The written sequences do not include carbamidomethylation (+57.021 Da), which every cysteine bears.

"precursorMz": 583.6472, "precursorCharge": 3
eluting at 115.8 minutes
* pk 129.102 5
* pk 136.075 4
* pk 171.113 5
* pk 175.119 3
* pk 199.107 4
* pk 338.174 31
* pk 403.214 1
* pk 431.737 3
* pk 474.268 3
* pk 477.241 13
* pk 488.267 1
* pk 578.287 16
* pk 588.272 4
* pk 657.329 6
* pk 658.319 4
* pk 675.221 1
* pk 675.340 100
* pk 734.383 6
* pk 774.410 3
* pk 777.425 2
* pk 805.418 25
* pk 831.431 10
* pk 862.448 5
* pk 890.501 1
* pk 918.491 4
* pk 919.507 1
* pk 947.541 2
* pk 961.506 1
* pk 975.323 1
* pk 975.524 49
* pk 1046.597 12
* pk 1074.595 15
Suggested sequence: LRETYAALGVPTGSASR, probability 99%
Elemental formula: C75H125N23O25 | Calculated mass: 1747.9217 Da | Share of listed intensity explained: 90% | Bond coverage: 8 of 16 | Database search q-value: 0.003 | Cleavage: one end was not made by the enzyme | Order not shown by the fragments: L1-A6, G13-S16
Marked peaks:
m/z 175.12: y1
m/z 477.24: y5
m/z 578.29: y6
m/z 675.34: y7
m/z 338.17: y7^2+
m/z 774.41: y8
m/z 831.43: y9
m/z 734.38: b6
m/z 805.42: b7
m/z 403.21: b7^2+
m/z 975.52: b9
m/z 488.27: b9^2+
m/z 1074.60: b10
m/z 657.33: y7-H2O
m/z 658.32: y7-NH3
m/z 777.43: a7
m/z 1046.60: a10
m/z 171.11: LG internal
m/z 199.11: PT internal
m/z 136.08: immonium Y

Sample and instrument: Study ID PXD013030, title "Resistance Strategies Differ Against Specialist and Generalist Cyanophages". Sample conditions: organism: Synechococcus; treatment: cyanophage infection. Cleavage enzyme: trypsin. Data were collected with HCD fragmentation on Q Exactive.